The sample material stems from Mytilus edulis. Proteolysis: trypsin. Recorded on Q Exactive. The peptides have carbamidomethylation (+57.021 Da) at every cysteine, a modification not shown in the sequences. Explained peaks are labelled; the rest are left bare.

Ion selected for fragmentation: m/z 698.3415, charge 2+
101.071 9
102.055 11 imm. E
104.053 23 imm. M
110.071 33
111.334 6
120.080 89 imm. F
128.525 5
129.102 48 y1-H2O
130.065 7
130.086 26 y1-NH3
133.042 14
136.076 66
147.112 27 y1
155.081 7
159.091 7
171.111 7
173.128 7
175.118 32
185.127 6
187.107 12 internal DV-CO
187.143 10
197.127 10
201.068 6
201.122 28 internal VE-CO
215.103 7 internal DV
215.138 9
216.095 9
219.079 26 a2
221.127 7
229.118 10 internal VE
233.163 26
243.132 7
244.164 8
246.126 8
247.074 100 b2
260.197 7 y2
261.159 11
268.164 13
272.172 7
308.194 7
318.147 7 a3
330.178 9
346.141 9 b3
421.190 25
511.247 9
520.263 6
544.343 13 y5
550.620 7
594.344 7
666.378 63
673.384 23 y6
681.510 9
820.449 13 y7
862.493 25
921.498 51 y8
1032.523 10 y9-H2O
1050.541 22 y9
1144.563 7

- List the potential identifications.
  MDVETFEANVLK [firm, 99%]

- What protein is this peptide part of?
  Methyltransferase FkbM domain-containing protein (MEDL_21065, A0A8S3RF50), residues 245 to 256.